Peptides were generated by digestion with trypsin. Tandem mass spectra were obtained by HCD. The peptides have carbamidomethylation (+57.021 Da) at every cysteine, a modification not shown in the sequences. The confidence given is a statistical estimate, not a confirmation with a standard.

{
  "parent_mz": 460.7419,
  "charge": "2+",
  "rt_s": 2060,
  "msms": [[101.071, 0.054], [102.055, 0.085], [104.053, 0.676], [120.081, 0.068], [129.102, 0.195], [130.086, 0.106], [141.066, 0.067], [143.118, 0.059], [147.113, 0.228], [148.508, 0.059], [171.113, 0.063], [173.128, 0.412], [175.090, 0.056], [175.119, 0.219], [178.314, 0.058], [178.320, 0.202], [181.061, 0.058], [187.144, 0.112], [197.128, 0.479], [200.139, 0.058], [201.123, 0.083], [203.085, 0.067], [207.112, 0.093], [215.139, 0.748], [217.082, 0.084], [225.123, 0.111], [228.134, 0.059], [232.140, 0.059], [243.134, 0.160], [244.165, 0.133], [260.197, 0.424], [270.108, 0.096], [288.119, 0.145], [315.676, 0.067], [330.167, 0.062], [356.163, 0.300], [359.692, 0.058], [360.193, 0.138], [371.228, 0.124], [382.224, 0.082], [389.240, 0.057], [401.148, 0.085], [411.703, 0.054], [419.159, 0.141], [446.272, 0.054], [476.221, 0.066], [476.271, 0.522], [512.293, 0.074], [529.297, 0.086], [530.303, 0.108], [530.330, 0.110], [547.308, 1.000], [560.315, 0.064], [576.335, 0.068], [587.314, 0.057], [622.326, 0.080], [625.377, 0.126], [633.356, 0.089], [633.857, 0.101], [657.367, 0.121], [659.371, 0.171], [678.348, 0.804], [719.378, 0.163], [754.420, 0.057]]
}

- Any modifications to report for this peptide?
  No modification to report.

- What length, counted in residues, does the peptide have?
  Number of residues: 8.

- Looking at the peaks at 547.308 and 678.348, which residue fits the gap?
  The match is methionine (M): gap 131.040, residue mass 131.040.

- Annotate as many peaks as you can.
  147.113,y1
260.197,y2
389.240,y3
476.271,y4
547.308,y5
678.348,y6
243.134,b2
129.102,y1-H2O
130.086,y1-NH3
371.228,y3-H2O
529.297,y5-H2O
225.123,b2-H2O
356.163,b3-H2O
102.055,a1
215.139,a2
175.090,int. MA-CO
203.085,int. MA
217.082,int. SE
270.108,int. ASE-H2O
288.119,int. ASE
330.167,int. SEI
419.159,int. MASE
104.053,M immonium

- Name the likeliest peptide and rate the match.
  ELMASEIK
Confidence: high
Next best: -